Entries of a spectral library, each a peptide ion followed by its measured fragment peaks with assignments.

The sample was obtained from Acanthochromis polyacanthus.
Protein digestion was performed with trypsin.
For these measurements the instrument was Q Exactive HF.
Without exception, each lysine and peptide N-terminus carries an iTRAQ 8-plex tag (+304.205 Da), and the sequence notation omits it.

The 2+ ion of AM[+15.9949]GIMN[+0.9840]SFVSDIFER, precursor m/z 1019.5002
139.086   125
141.103   65
143.100   201
145.109   175
147.108   105
149.116   136
175.119   561 <y1>
201.183   326
205.190   197
219.194   196
223.201   112
305.209   155
348.250   81 <a1>
375.242   65
376.246   967 <b1>
434.202   89 <y3-NH3>
451.230   89 <y3>
459.283   183 <b2-CH4SO>
516.306   167 <b3-CH4SO>
523.283   115 <b2>
564.313   758 <y4>
580.305   122 <b3>
601.394   131
629.389   197 <b4-CH4SO>
665.391   91 <a4>
693.387   127 <b4>
760.431   128 <b5-CH4SO>
766.372   101 <y6>
824.428   72 <b5>
875.459   244 <b6-CH4SO>
939.458   120 <b6>
987.499   162 <precursor-CH4SO++>
1012.502   94 <y8>
1099.541   999 <y9>
1214.566   334 <y10>
1345.610   195 <y11>
1410.681   68 <b11-CH4SO>
1515.718   126 <y13>
1598.752   168 <y14-CH4SO>
1669.791   278
Confidence in the match: secure

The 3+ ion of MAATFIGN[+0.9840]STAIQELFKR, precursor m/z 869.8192
139.086   259
141.102   124
143.100   451
145.109   444
147.108   207
149.117   281
157.097   154
161.110   180
165.117   88
175.119   566 <y1>
201.183   999
205.190   521
219.193   572
223.201   270
249.122   93 <internal TF>
302.149   86
305.210   319 <intact tag>
373.185   108
408.254   182 <a1>
436.250   949 <b1>
507.288   533 <b2>
578.323   403 <b3>
661.362   181 <b4-H2O>
679.371   324 <b4>
748.933   92 <y10++>
754.481   128 <y3>
808.428   169 <b5-H2O>
826.437   402 <b5>
827.453   151
867.569   182 <y4>
939.525   287 <b6>
996.603   248 <y5>
997.582   122
1111.584   172 <b8>
1124.669   290 <y6>
1192.644   86
1237.751   112 <y7>
1238.738   88
1308.759   119
1668.929   221 <y12>
Confidence in the match: probable

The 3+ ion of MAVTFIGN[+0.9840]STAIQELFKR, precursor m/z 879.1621
139.087   306
141.103   160
143.100   413
145.110   425
147.107   120
149.116   295
157.097   105
161.110   209
175.119   437 <y1>
201.183   891
203.084   87
205.190   549
219.193   563
221.128   86 <internal TF-CO>
223.201   328
249.123   134 <internal TF>
305.210   270 <intact tag>
408.256   155 <a1>
436.251   999 <b1>
479.291   133 <a2>
507.287   767 <b2>
578.360   115 <a3>
606.355   629 <b3>
689.398   241 <b4-H2O>
707.405   349 <b4>
754.482   148 <y3>
826.465   107 <y12-NH3++>
836.461   172 <b5-H2O>
854.473   395 <b5>
867.576   166 <y4>
967.563   293 <b6>
996.616   187 <y5>
1024.564   93 <b7>
1124.675   313 <y6>
1139.604   197 <b8>
1237.742   151 <y7>
1496.859   137 <y10>
1497.841   138
1611.870   80 <y11>
1668.925   290 <y12>
Confidence in the match: secure